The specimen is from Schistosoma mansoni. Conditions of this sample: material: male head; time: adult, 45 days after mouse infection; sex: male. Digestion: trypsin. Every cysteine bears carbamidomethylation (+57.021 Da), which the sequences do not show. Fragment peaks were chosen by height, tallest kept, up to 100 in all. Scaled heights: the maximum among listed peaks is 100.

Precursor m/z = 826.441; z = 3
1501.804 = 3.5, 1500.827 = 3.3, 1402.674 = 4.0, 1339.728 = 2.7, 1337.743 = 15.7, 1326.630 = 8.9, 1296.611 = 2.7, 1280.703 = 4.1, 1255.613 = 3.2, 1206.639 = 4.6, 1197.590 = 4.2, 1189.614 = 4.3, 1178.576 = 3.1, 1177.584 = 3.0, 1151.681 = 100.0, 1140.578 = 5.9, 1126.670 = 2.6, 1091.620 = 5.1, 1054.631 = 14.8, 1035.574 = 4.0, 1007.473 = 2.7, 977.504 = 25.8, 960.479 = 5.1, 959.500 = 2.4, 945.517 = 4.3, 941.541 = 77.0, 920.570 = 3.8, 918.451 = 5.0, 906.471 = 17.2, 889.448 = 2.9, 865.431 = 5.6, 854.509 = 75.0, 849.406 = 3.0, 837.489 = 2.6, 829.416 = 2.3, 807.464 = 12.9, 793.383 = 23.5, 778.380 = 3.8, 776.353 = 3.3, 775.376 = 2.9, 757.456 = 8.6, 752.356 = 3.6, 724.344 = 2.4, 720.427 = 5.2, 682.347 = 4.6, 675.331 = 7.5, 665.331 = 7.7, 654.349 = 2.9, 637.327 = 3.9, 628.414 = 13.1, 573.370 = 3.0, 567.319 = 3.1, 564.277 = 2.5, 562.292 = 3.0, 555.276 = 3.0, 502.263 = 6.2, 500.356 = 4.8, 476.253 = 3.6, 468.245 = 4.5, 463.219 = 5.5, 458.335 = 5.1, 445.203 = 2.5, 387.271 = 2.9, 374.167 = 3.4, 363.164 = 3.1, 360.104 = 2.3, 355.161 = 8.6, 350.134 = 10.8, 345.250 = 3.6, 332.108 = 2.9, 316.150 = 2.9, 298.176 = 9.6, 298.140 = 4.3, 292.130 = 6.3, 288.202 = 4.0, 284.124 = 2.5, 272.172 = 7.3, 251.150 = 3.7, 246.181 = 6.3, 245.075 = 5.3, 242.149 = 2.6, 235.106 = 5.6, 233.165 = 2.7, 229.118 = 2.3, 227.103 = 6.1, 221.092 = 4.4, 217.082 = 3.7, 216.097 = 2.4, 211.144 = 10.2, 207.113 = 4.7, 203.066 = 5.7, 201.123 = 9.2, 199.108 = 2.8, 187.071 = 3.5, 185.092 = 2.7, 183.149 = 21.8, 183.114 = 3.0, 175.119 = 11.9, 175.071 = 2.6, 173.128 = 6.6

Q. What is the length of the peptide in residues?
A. It contains 22 residues.

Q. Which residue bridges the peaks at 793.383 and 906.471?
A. gap=113.088; residue=leucine or isoleucine (L/I); residue mass=113.084

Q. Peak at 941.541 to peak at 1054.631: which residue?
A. Difference 113.090, in line with leucine or isoleucine (L/I) (residue mass 113.084).

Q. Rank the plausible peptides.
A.
1. KSSQAYQLAYGEPISPEQLVIR (confident, 99%)

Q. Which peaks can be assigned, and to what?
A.
y10 1151.681
y8 941.541
y7 854.509
b9 977.504
b7 793.383
internal PI-28 183.149
b8 906.471
y12 1337.743
y9 1054.631
y5 628.414
y1 175.119
internal YGE 350.134
internal PI 211.144
internal PIS 298.176
b12 1326.630
internal PEQ 355.161
y6 757.456
b6 665.331
internal YQ 292.130
b5 502.263
internal EP 227.103
b10 1140.578
internal AY 235.106
b9-17 960.479
y4 500.356
b4-18^2 207.113
internal PEQL 468.245
internal YG 221.092
b11 1197.590
y2 288.202
a6 637.327
internal AYQL 476.253
internal GE 187.071
internal SSQA 374.167
b7-17 776.353
internal QAY 363.164
b8-17 889.448
b7-18 775.376
y3 387.271
b2-17 199.108
internal SP 185.092
internal SS 175.071
internal QL 242.149
y7-17 837.489
internal GEP 284.124
b9-18 959.500
internal SQ 216.097
Apparently also in the isolation window: LSDEDGNLSFDLVVK, charge 2, m/z 825.91; its peaks: b2 201.123, y2 246.181, b3 316.150, y3 345.250, y4 458.335, y6 720.427, y7 807.464, y11 1206.639